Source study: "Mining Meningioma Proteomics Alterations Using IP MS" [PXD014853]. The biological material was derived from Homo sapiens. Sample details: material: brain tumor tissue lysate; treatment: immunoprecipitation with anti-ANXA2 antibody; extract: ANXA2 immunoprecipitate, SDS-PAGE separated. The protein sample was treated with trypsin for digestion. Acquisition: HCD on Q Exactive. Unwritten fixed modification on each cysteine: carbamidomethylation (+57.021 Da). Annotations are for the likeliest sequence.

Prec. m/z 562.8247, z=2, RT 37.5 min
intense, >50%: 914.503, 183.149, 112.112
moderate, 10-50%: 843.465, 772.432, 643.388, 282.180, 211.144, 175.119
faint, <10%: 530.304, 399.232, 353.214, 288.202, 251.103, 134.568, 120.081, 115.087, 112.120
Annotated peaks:
175.119 → y1
183.149 → a2
211.144 → b2
282.180 → b3
288.202 → y2
353.214 → b4
399.232 → y3-17
530.304 → y4
643.388 → y5
772.432 → y6
843.465 → y7
914.503 → y8
Candidate: [Delta:H(2)C(2)]-ALAAELNQLR
Reliability: 80%
Not ruled out: none
Observed mass: 1123.635 Da